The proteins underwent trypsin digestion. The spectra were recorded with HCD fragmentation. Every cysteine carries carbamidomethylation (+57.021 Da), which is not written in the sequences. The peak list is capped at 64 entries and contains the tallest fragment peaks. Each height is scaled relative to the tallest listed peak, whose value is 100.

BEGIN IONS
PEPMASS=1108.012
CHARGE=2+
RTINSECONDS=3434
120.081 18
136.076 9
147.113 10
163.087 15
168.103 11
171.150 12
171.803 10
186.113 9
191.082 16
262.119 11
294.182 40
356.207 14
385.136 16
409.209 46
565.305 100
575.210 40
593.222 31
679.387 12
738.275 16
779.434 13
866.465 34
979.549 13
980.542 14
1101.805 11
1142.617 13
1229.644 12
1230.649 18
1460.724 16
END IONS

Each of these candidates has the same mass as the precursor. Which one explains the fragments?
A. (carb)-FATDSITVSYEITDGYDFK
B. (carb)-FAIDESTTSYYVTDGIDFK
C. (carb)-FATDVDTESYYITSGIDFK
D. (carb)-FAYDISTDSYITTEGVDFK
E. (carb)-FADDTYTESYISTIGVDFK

(carb)-FADDTYTESYISTIGVDFK, option E. b and y ion matches: 5 for A, 5 for B, 5 for C, 6 for D and 12 for E.

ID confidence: 85%
Peaks accounted for:
m/z 565.305: y5
m/z 409.209: y3
m/z 575.210: b5-18
m/z 294.182: y2
m/z 866.465: y8
m/z 593.222: b5
m/z 120.081: Imm-F
m/z 1230.649: y11 iso1
m/z 191.082: b1
m/z 738.275: b6-18
m/z 163.087: a1
m/z 979.549: y9
m/z 779.434: y7
m/z 1142.617: y10
m/z 1229.644: y11
m/z 262.119: b2
m/z 147.113: y1
m/z 136.076: Imm-Y